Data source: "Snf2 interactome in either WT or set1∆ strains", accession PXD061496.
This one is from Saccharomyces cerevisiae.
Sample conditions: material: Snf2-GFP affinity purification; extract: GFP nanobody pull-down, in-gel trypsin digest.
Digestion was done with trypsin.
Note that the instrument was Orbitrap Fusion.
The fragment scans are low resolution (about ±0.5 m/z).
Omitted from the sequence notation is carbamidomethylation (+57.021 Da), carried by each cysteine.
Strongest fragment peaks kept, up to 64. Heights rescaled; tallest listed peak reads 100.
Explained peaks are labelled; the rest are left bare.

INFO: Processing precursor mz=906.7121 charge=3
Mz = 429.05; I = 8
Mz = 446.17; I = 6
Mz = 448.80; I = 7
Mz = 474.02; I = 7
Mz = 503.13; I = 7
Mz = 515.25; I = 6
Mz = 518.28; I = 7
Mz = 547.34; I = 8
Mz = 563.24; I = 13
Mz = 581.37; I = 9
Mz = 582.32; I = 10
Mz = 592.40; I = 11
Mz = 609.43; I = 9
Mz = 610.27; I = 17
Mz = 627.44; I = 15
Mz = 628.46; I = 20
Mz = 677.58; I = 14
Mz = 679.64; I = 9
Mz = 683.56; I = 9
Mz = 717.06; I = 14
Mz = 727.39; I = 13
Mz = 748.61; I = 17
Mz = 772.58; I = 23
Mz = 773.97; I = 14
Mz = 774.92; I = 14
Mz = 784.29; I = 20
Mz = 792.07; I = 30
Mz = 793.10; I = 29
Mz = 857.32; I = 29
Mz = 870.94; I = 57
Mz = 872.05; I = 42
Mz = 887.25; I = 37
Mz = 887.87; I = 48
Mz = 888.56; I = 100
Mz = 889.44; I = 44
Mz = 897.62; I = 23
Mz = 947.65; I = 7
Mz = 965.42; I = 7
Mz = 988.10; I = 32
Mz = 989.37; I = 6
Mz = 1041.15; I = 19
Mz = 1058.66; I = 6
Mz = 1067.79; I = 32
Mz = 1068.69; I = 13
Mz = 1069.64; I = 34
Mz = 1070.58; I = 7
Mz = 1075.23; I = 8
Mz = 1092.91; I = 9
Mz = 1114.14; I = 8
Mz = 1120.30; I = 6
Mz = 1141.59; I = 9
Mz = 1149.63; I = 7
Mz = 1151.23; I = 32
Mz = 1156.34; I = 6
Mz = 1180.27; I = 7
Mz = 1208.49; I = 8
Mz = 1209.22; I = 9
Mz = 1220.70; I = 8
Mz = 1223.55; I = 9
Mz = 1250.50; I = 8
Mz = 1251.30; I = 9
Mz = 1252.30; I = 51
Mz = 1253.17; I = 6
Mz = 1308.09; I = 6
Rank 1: unassigned
Observed mass: 2717.114 Da